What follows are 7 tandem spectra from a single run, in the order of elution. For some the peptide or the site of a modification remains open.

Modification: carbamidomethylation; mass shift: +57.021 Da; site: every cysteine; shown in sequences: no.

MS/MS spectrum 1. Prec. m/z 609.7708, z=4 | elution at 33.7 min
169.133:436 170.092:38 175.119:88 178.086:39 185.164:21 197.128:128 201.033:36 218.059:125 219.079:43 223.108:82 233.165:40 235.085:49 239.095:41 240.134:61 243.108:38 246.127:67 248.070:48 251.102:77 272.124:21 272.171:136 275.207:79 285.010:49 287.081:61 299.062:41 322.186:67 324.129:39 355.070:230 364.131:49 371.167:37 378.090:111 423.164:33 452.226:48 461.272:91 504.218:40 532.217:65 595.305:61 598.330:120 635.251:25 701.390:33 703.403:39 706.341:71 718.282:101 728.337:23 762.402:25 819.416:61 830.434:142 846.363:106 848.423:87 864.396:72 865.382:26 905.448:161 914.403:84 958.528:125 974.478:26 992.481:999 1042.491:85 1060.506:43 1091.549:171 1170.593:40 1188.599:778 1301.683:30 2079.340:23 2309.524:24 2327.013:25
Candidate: YSMSTTSCGCLPVSGSYHGEKK
Match probability: 0.90
Lower-ranked matches: none
PTMs: only the fixed ones
Calculated mass: 2435.0556 Da
Backbone bonds with an ion: 10 of 21
Peptide ends: one end was not made by the enzyme
Assignments:
275.207 y2
461.272 y4
598.330 y5
848.423 y7
905.448 y8
992.481 y9
1091.549 y10
1188.599 y11
1301.683 y12
251.102 b2
1170.593 y11-H2O
364.131 b3-H2O
223.108 a2
169.133 PV-CO internal
197.128 PV internal
218.059 CG internal
219.079 SM internal
248.070 SC internal
324.129 HGE internal
378.090 CGC internal
452.226 HGEK internal

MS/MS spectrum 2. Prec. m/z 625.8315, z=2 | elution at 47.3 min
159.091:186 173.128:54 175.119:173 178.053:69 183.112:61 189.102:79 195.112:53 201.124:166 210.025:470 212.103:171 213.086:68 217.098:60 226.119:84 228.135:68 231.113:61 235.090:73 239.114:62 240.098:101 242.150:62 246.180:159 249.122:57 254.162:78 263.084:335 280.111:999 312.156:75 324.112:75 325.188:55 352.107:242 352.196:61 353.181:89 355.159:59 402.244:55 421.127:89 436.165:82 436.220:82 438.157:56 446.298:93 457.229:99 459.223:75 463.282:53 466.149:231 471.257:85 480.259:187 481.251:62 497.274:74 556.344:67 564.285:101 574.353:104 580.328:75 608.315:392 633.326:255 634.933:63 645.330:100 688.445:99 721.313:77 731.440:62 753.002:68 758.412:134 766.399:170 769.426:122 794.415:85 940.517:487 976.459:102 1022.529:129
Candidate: CFQQIQTVVK
Match probability: 0.50
Lower-ranked matches: another sequence or form (0.50)
Assignments:
246.180 y2
446.298 y4
574.353 y5
436.165 b3
556.344 y5-H2O
463.282 y8-H2O^2
280.111 a2

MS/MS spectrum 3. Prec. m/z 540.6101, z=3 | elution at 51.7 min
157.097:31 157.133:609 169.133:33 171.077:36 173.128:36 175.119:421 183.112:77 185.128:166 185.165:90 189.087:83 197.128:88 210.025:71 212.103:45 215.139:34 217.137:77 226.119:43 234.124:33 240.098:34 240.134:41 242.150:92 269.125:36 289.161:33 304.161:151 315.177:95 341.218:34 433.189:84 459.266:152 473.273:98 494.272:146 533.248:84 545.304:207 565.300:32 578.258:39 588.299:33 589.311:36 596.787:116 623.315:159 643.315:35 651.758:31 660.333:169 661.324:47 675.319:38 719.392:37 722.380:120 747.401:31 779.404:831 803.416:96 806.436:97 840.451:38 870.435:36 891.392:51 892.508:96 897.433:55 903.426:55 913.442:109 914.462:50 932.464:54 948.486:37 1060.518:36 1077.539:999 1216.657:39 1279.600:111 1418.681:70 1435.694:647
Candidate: AIGVSN[Deamidated]FNRDQIER
Match probability: 0.98
Lower-ranked matches: none
PTMs: deamidation on N6
Calculated mass: 1618.8063 Da
Backbone bonds with an ion: 9 of 13
Assignments:
175.119 y1
304.161 y2
545.304 y4
660.333 y5
1077.539 y8
596.787 y9^2
1279.600 y10
1435.694 y12
185.128 b2
242.150 b3
341.218 b4
913.442 y7-NH3
1060.518 y8-NH3
157.133 a2
157.097 GV internal
533.248 N[Deamidated]FNR internal

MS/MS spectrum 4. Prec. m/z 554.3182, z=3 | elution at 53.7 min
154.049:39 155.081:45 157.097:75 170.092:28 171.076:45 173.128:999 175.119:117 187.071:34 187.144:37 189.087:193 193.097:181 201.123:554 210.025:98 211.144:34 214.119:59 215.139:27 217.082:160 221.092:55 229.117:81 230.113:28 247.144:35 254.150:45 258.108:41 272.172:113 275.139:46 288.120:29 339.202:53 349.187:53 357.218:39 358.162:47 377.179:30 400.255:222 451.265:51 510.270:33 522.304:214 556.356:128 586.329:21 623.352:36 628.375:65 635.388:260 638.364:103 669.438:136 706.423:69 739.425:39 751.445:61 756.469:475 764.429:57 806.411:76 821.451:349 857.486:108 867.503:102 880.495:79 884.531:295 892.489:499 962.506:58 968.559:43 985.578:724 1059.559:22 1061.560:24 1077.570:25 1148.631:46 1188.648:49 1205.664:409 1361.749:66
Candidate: SLVGVGYTQSLRPGVK
Match probability: 0.99
Lower-ranked matches: none
PTMs: none
Calculated mass: 1659.9308 Da
Backbone bonds with an ion: 11 of 15
Peptide ends: one end was not made by the enzyme
Assignments:
400.255 y4
556.356 y5
669.438 y6
756.469 y7
884.531 y8
985.578 y9
1148.631 y10
1205.664 y11
1361.749 y13
201.123 b2
357.218 b4
867.503 y8-NH3
968.559 y9-NH3
1188.648 y11-NH3
339.202 b4-H2O
173.128 a2
155.081 PG internal
157.097 VG internal
193.097 GY-CO internal
214.119 GVG internal
221.092 GY internal
230.113 TQ internal
254.150 PGV internal
377.179 GVGY internal

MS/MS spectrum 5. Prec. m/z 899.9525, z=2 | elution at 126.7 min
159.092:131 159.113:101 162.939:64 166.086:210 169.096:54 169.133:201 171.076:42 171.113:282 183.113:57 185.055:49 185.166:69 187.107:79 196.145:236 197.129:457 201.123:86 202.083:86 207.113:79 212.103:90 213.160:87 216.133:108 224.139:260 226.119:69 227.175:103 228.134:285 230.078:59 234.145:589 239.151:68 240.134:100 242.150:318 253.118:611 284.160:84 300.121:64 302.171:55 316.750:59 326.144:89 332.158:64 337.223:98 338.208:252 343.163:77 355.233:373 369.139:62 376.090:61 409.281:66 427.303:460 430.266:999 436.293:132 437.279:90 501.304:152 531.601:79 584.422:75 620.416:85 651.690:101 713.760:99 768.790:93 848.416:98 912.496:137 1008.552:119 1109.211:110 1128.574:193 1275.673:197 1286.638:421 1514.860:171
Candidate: GIINDSATDRFLGSVSF
Match probability: 0.85
Lower-ranked matches: another sequence or form (0.15)
PTMs: none
Calculated mass: 1797.8897 Da
Backbone bonds with an ion: 6 of 16
Peptide ends: one end was not made by the enzyme
Assignments:
166.086 y1
253.118 y2
912.496 y8
1128.574 y10
1286.638 y12
171.113 b2

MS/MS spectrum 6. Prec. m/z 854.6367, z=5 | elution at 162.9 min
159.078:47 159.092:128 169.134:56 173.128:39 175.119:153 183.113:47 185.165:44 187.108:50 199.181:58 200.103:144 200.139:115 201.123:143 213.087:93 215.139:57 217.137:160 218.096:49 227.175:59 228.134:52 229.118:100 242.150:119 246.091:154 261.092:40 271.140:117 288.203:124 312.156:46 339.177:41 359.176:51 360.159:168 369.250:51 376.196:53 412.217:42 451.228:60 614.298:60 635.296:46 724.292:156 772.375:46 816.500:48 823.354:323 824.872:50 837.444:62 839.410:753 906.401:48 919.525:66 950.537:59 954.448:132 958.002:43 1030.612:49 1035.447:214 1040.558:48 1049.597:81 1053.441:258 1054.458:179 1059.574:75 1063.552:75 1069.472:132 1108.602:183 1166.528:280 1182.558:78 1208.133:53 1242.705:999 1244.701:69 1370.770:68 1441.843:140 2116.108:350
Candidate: NVHDEEVTELMNMIQAAQVSVEMEVAKPDLTSALKEIR isolated at M+1
Match probability: 0.80
Lower-ranked matches: another sequence or form (0.20)
Assignments:
175.119 y1
288.203 y2
816.500 y7
1030.612 y9
1242.705 y11
1441.843 y13
2116.108 y19
724.292 b6
823.354 b7
1053.441 b9
1166.528 b10
906.401 b8-H2O
1035.447 b9-H2O
954.448 b17-H2O^2
159.078 SA internal
173.128 VT-CO internal
183.113 VT-H2O internal
187.108 VS internal
200.103 QA internal
200.139 AK internal
201.123 VT internal
213.087 PD internal
215.139 LT internal
218.096 MN-CO internal
228.134 QV internal
229.118 EV internal
242.150 IQ internal
246.091 MN internal
261.092 EM internal
271.140 QAA internal
359.176 LMN internal
360.159 VEM internal
412.217 AKPD internal

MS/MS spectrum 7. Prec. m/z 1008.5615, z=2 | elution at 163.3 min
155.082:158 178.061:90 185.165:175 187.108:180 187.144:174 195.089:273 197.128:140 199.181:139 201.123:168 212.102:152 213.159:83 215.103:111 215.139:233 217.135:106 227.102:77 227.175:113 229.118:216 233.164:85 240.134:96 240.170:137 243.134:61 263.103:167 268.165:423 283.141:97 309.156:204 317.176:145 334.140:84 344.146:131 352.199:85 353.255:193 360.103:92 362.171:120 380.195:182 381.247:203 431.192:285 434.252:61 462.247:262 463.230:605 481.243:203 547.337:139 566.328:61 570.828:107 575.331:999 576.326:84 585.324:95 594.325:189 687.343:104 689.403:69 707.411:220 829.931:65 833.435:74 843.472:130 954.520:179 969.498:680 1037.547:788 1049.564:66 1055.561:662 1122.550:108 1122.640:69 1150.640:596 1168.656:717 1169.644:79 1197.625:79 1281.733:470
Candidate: GHPGIIPPNATLIFDVELI
Match probability: 0.90
Lower-ranked matches: none
PTMs: none
Calculated mass: 2015.1092 Da
Backbone bonds with an ion: 7 of 18
Peptide ends: one end was not made by the enzyme
Assignments:
195.089 b2
462.247 b5
575.331 b6
954.520 b10
1055.561 b11
1168.656 b12
1281.733 b13
227.175 y2-H2O
1037.547 b11-H2O
1150.640 b12-H2O
434.252 a5
547.337 a6
268.165 PGI internal
283.141 PNA internal
309.156 PPN internal
344.146 DVE internal
362.171 FDV internal
380.195 PPNA internal
481.243 PPNAT internal
594.325 PPNATL internal

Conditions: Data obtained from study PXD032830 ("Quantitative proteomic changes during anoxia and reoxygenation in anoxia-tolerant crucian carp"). Enzyme used for proteolysis: trypsin. Instrument of acquisition: Q Exactive.